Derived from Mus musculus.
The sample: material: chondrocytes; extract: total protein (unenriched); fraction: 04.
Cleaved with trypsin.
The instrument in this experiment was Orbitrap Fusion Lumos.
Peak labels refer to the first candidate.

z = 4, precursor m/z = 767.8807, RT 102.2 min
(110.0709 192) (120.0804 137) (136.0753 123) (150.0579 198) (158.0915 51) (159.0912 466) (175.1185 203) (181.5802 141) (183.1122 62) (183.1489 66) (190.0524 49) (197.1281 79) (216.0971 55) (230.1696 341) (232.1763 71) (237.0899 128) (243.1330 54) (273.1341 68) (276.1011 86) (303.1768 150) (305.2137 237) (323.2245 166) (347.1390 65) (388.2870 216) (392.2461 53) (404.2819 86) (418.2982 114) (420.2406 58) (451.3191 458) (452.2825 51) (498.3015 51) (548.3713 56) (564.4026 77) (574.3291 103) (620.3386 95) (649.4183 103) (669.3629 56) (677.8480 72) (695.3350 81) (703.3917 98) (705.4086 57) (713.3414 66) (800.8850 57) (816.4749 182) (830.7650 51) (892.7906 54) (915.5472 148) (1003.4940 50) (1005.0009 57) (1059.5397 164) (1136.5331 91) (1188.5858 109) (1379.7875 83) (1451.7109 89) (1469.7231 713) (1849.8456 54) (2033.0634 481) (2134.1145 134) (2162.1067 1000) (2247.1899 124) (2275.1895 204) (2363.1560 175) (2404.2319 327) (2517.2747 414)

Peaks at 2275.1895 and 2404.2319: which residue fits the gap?
The interval measures 129.0424 and matches glutamate (E), residue mass 129.0426.

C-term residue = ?
M, that is, methionine.

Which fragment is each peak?
2162.1067	b10+
1469.7231	b7+
2033.0634	b9+
159.0912	W immonium
2404.2319	b12+
305.2137	intact tag
2275.1895	b11+
150.0579	y1+
2134.1145	a10+
237.0899	y2+
2247.1899	a11+
620.3386	b5++
1451.7109	b7-H2O+
276.1011	y3-H2O+
677.8480	b6++
347.1390	y4-H2O+
800.8850	b8++
216.0971	int. AGS
243.1330	int. EL
498.3015	b3++

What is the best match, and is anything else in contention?
[+304.2071]-K[+304.2071]EEEDDDMK[+304.2071]ELENWAGSM - confident

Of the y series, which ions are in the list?
y1 and y2.